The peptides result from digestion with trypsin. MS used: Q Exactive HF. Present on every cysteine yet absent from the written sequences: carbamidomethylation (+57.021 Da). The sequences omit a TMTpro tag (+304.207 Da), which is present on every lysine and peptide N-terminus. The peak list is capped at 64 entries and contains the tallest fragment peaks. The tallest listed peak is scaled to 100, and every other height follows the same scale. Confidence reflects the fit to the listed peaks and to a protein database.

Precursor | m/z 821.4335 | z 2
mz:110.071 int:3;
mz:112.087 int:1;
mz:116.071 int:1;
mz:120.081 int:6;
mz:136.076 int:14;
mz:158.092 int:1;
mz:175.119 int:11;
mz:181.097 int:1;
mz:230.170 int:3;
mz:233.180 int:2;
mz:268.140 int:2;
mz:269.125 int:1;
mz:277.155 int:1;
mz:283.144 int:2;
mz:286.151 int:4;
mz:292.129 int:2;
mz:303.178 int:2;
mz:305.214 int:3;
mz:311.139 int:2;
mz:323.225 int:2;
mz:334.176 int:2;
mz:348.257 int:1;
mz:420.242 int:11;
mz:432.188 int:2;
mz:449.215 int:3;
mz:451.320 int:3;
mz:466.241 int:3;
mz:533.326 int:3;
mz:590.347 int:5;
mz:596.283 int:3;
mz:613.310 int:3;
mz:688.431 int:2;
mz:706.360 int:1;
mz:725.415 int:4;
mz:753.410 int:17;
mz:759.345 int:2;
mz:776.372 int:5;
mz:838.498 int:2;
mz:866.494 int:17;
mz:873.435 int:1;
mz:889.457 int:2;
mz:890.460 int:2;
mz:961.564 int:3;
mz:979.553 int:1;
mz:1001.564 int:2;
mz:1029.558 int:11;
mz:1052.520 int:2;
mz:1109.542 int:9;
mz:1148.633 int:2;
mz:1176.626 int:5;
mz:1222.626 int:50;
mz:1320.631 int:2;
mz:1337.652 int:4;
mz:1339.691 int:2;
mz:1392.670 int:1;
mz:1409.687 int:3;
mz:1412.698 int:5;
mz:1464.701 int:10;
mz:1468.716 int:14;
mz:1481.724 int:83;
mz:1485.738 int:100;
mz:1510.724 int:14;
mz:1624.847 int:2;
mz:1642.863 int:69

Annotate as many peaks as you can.
175.119 y1 +R
303.178 y2 +Q
466.241 y3 +Y
613.310 y4 +F
776.372 y5 +Y
889.457 y6 +I
1052.520 y7 +Y
1109.542 y8 +G
1222.626 y9 +L
420.242 b1 +D
533.326 b2 +L
590.347 b3 +G
753.410 b4 +Y
866.494 b5 +I
1029.558 b6 +Y
1176.626 b7 +F
1339.691 b8 +Y
158.092 y1-NH3
286.151 y2-NH3
449.215 y3-NH3
596.283 y4-NH3
759.345 y5-NH3
725.415 a4
838.498 a5
1001.564 a6
1148.633 a7
334.176 int(LGY)
112.087 immonium R-NH3
120.081 immonium F
136.076 immonium Y
305.214 intact tag
890.460 y6 isotope

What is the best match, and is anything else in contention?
{"DLGYIYFYQR": "secure, 99%"}

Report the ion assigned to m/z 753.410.
The m/z 753.410 peak is b4, meaning the first 4 residues (DLGY), charge 1+.